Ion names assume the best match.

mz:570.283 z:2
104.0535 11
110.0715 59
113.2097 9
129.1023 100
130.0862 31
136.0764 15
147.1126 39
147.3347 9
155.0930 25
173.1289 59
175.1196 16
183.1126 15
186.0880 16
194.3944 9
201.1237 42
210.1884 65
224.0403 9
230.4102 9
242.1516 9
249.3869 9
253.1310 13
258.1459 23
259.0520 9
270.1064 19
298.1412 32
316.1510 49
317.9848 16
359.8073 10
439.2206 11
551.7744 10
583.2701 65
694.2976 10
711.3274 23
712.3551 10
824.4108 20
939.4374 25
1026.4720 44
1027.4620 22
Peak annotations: 147.1126 (y1 +K); 439.2206 (y3 +YE); 583.2701 (y5 +GS); 711.3274 (y6 +Q); 824.4108 (y7 +L); 939.4374 (y8 +D); 1026.4720 (y9 +S); 201.1237 (b2 +LS); 316.1510 (b3 +D); 129.1023 (y1-H2O); 130.0862 (y1-NH3); 258.1459 (y2-H2O); 694.2976 (y6-NH3); 183.1126 (b2-H2O); 298.1412 (b3-H2O); 173.1289 (a2); 186.0880 (int. QG); 242.1516 (int. LQ); 136.0764 (immonium Y)
Possible sequences:
#1 LSDLQGSYEK (confident)
Share of listed intensity explained: 65%
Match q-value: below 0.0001
Protein's organism: Bacillus subtilis

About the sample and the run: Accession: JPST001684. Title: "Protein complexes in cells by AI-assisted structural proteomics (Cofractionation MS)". The material is from Bacillus subtilis subsp. subtilis str. 168. Conditions of this sample: strain: 168. The sample was digested using trypsin. The instrument in this experiment was Q Exactive.